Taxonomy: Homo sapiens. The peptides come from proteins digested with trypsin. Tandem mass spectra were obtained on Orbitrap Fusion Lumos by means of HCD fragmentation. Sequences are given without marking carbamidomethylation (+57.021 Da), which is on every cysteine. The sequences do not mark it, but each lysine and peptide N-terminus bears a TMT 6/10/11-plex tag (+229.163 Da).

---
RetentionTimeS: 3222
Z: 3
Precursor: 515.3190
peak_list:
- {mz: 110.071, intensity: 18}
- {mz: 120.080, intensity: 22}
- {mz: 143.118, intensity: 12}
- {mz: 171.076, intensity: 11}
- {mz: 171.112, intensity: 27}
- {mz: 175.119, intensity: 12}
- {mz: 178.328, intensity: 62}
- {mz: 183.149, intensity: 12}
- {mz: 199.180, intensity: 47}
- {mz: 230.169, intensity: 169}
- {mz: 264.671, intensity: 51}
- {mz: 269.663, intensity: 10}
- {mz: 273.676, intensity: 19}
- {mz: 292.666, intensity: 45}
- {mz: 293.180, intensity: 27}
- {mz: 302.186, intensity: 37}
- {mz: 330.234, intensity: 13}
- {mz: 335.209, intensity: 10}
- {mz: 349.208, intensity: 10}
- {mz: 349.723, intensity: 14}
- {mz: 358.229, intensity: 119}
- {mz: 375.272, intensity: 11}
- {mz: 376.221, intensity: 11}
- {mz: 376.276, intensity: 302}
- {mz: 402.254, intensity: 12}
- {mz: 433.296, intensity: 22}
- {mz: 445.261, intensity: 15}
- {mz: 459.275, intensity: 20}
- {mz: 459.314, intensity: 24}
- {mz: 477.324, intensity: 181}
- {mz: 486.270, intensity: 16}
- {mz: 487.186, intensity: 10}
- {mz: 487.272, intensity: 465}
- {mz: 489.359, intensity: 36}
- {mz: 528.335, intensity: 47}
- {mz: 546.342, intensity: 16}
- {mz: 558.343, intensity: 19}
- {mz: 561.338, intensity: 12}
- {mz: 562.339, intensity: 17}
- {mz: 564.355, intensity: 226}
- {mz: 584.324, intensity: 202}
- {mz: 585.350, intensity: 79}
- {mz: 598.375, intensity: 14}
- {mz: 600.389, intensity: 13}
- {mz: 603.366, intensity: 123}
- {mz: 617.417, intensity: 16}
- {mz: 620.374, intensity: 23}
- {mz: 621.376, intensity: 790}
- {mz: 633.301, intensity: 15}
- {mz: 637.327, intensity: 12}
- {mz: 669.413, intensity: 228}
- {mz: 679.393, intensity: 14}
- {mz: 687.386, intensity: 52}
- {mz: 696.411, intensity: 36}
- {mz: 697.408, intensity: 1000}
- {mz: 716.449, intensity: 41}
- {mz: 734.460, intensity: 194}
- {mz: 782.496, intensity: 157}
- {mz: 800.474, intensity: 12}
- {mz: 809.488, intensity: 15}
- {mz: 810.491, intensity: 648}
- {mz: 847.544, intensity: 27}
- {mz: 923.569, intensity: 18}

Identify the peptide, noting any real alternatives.
QEPLLIGSTK
Est. probability: 99%
Lower-ranked matches: none

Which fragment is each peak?
| m/z | ion |
|---|---|
| 376.28 | y1 +K |
| 477.32 | y2 +T |
| 564.36 | y3 +S |
| 621.38 | y4 +G |
| 734.46 | y5 +I |
| 847.54 | y6 +L |
| 358.23 | b1 +Q |
| 487.27 | b2 +E |
| 584.32 | b3 +P |
| 697.41 | b4 +L |
| 810.49 | b5 +L |
| 923.57 | b6 +I |
| 459.31 | y2-H2O |
| 546.34 | y3-H2O |
| 273.68 | y3-H2O++ |
| 603.37 | y4-H2O |
| 302.19 | y4-H2O++ |
| 716.45 | y5-H2O |
| 585.35 | y9-NH3++ |
| 679.39 | b4-H2O |
| 330.23 | a1 |
| 459.28 | a2 |
| 669.41 | a4 |
| 782.50 | a5 |
| 143.12 | IG-CO internal |
| 171.11 | IG internal |
| 230.17 | intact tag |

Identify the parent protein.
Fatty acid synthase (FASN, P49327), residues 317 to 326.

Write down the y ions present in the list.
y1, y2, y3, y4, y5 and y6.

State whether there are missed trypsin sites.
Missed sites: 0.